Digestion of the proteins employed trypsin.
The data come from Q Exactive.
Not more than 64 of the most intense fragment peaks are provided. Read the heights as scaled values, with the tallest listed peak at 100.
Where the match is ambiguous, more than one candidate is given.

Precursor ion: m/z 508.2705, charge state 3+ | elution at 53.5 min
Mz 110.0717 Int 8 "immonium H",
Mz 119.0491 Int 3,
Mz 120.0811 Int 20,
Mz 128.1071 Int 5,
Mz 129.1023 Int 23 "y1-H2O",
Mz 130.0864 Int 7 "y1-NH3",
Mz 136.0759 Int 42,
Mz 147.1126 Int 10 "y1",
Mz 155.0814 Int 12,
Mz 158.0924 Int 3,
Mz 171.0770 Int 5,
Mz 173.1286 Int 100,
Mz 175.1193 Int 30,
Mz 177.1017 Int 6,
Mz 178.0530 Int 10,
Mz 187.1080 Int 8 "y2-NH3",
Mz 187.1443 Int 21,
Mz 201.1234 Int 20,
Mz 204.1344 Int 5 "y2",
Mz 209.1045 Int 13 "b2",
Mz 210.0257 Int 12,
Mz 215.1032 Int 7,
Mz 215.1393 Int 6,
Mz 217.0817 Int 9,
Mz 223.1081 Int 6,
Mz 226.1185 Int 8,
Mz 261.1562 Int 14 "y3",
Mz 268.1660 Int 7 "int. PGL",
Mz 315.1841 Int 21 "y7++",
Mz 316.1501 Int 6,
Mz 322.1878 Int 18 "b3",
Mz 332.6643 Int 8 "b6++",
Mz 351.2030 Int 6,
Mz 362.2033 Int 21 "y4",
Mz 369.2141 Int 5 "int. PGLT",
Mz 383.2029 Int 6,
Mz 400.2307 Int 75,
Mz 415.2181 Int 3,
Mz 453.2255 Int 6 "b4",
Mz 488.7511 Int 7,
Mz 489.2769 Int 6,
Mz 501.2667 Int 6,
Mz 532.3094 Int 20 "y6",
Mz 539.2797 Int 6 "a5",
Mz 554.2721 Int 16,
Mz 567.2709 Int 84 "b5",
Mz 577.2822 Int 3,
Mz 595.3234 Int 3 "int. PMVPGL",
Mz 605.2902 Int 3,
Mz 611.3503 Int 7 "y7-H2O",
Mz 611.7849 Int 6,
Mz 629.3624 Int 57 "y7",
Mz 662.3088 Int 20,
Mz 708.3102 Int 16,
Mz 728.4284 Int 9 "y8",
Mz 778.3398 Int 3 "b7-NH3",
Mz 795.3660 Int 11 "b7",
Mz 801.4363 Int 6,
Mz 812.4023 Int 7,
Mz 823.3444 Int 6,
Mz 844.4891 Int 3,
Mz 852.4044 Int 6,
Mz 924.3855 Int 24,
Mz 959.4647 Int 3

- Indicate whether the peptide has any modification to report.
  No modification to report.

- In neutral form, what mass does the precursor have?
  1521.790 Da, which is the difference m/z − 1.00728 multiplied by 3.

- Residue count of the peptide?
  15 residues long.

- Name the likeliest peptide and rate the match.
  AHLMNPMVPGLTGGK (90%)

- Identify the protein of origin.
  Tyrosine--tRNA ligase (DPMN_053315, A0A9D4CL67), residues 217 to 231; the same sequence is also encoded elsewhere (other genes: 2).